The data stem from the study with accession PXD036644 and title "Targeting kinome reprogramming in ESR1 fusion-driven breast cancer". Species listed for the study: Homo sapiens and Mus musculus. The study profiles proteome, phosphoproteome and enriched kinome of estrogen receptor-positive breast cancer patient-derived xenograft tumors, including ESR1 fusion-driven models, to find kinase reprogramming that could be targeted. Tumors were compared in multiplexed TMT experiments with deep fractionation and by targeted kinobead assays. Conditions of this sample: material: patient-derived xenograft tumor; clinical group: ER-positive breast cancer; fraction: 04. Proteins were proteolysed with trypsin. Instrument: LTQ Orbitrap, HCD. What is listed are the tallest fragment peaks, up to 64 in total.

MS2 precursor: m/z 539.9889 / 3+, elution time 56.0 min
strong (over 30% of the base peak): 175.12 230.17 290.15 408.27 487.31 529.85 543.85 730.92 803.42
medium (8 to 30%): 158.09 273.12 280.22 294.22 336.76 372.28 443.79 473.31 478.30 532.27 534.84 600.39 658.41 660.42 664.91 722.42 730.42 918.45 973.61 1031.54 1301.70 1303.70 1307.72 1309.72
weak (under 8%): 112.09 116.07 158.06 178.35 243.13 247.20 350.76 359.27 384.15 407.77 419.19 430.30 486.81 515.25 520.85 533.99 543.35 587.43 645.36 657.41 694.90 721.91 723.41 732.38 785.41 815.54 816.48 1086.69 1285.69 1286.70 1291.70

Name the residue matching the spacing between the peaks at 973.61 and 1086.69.
gap=113.08; residue=leucine or isoleucine (L/I); residue mass=113.08

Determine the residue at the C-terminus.
It is arginine (R).

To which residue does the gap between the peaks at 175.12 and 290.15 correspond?
gap=115.03; residue=aspartate (D); residue mass=115.03

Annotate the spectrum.
* 175.12 = y1 +R
* 290.15 = y2 +D
* 419.19 = y3 +E
* 532.27 = y4 +L
* 645.36 = y5 +I
* 732.38 = y6 +S
* 803.42 = y7 +A
* 918.45 = y8 +D
* 1031.54 = y9 +L
* 587.43 = b1 +(tmt)-K(tmt)
* 294.22 = b1(2+)
* 350.76 = b2(2+) +L
* 815.54 = b3 +D
* 408.27 = b3(2+)
* 443.79 = b4(2+) +A
* 973.61 = b5 +S
* 487.31 = b5(2+)
* 1086.69 = b6 +I
* 543.85 = b6(2+)
* 600.39 = b7(2+) +L
* 664.91 = b8(2+) +E
* 722.42 = b9(2+) +D
* 158.09 = y1-NH3
* 273.12 = y2-NH3
* 515.25 = y4-NH3
* 785.41 = y7-H2O
* 478.30 = b5-H2O(2+)
* 534.84 = b6-H2O(2+)
* 533.99 = precursor-H2O(3+)
* 243.13 = internal LE
* 112.09 = R-NH3 immonium
* 230.17 = whole tag

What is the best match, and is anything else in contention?
  (tmt)-K(tmt)LDASILEDR, very strong, 99%

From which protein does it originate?
Zinc finger protein ubi-d4 (DPF2, Q92785, Homo sapiens), residues 196 to 205 (not unique: other genes encoding it, 1).